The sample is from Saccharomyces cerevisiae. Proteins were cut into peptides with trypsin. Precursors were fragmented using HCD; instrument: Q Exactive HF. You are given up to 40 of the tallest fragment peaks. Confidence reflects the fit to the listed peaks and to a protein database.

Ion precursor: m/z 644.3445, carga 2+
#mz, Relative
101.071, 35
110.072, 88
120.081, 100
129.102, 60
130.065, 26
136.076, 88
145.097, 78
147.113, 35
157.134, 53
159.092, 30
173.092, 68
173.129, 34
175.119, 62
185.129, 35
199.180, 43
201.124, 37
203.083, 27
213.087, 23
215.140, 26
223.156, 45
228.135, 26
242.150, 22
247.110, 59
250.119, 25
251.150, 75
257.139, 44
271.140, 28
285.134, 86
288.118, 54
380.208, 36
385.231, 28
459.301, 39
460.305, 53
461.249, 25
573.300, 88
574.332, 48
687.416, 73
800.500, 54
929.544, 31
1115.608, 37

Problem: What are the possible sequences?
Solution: TADAEILINTAR [high]

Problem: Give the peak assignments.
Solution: 145.097 -> a2, 173.092 -> b2, 175.119 -> y1, 288.118 -> b3, 461.249 -> y4, 574.332 -> y5, 687.416 -> y6, 800.500 -> y7, 929.544 -> y8, 1115.608 -> y10

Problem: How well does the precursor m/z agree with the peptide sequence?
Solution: Taking 644.3488 as the calculated m/z, the error equals -6.7 ppm.

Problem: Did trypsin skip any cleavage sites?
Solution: Missed cleavages: none.

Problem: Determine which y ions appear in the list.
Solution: y1, y4, y5, y6, y7, y8 and y10.